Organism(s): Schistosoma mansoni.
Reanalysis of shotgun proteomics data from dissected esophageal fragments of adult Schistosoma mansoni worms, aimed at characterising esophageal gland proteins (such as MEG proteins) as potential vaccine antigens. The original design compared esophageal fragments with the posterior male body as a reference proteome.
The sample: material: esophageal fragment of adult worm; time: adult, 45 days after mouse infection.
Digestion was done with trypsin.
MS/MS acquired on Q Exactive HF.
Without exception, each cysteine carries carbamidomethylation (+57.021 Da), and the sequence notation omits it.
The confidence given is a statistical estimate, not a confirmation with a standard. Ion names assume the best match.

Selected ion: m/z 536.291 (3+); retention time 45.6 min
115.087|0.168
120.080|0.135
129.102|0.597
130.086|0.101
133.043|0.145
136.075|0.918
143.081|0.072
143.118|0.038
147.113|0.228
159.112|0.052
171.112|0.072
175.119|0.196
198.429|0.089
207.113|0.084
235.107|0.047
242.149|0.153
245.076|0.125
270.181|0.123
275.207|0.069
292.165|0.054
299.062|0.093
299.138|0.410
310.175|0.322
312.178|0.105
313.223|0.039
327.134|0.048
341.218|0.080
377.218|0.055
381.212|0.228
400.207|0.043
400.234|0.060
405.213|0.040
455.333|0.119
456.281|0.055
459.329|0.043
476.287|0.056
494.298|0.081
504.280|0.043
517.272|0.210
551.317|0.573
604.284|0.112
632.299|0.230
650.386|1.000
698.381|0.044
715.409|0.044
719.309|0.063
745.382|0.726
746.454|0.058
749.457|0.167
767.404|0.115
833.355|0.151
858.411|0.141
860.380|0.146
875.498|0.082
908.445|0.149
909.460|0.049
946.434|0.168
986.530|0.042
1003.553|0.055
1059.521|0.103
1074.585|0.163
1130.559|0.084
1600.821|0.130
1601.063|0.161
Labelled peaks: {"147.113": "y(1) +K", "310.175": "y(2) +Y", "381.212": "y(3) +A", "494.298": "y(4) +L", "551.317": "y(5) +G", "650.386": "y(6) +V", "749.457": "y(7) +V", "456.281": "b(4)", "698.381": "b(6) +QN", "858.411": "b(7) +C", "129.102": "y(1)-H2O", "130.086": "y(1)-NH3", "292.165": "y(2)-H2O", "476.287": "y(4)-H2O", "143.118": "internal GL-CO", "171.112": "internal GL", "207.113": "internal AY-CO", "235.107": "internal AY", "242.149": "internal GLA", "270.181": "internal VGL", "341.218": "internal VGLA", "405.213": "internal GLAY", "133.043": "imm. C(cam)", "136.075": "imm. Y"}
Possible sequences:
#1 VKIDQNCVVGLAYK	99%
Formula: C71H119N19O21S
Cleavages seen: 9 of 13
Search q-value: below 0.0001
From protein: Voltage-dependent anion-selective channel,putative (G4M1U8)
Protein's organism: Schistosoma mansoni
Measured neutral mass: 1605.851 Da
Probable co-eluting peptide: YYLDNLDR (2+, m/z 536.26): y(1) 175.119, b(2) 327.134, y(4) 517.272, y(5) 632.299, y(6) 745.382, y(7) 908.445